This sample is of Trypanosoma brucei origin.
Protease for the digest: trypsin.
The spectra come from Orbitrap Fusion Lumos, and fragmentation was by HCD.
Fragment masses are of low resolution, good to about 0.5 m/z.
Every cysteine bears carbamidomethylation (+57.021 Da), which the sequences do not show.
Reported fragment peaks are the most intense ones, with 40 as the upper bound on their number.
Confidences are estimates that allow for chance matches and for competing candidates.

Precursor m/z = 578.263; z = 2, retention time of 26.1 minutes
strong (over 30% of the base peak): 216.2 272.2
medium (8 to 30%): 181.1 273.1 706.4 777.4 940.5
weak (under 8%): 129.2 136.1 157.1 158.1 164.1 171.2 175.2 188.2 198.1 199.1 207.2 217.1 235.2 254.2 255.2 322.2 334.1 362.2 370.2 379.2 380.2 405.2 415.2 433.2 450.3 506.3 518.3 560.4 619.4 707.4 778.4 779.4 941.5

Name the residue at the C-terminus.
Arginine (R).

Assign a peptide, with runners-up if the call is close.
SQYASTMDPR
Conf.: very high
Other contenders: none close

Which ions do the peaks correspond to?
175.2  y1 +R
272.2  y2 +P
518.3  y4 +MD
619.4  y5 +T
706.4  y6 +S
777.4  y7 +A
940.5  y8 +Y
216.2  b2 +SQ
379.2  b3 +Y
450.3  b4 +A
158.1  y1-NH3
255.2  y2-NH3
199.1  b2-NH3
362.2  b3-NH3
433.2  b4-NH3
188.2  a2
136.1  immonium Y
380.2  b3 isotope
707.4  y6 isotope
778.4  y7 isotope
941.5  y8 isotope

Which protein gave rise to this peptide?
Cytochrome c oxidase subunit V, putative (Tb09.160.1820, Q38FK9), residues 47 to 56.

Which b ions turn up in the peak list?
b2, b3 and b4.